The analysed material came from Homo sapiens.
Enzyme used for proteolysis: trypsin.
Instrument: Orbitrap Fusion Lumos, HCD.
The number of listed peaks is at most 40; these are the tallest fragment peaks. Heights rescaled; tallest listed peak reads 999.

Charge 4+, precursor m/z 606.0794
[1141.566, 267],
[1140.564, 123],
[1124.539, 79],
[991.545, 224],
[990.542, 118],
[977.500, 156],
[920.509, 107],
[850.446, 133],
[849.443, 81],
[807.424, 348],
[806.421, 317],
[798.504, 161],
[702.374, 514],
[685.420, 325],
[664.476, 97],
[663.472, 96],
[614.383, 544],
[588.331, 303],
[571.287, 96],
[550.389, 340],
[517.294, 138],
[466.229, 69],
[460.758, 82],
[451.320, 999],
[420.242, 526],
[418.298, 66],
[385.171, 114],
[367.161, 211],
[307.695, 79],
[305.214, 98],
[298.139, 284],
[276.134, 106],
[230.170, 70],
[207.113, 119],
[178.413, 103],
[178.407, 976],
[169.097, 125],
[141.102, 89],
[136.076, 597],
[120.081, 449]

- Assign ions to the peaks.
  m/z 451.320: y_1
m/z 614.383: y_2
m/z 307.695: y_2++
m/z 685.420: y_3
m/z 798.504: y_4
m/z 420.242: b_1
m/z 517.294: b_2
m/z 588.331: b_3
m/z 702.374: b_4
m/z 849.443: b_5
m/z 977.500: b_6
m/z 1140.564: b_7
m/z 141.102: internal PA-CO
m/z 169.097: internal PA
m/z 276.134: internal FQ
m/z 298.139: internal PAE
m/z 385.171: internal PAES
m/z 120.081: immonium F
m/z 136.076: immonium Y
m/z 305.214: whole tag

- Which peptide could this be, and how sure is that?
  (tmtpro)-DPANFQYPAESVLAYK(tmtpro) 99%

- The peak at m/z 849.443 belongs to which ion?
  mz=849.443; ion=b_5; description=the first 5 residues (DPANF), charge 1+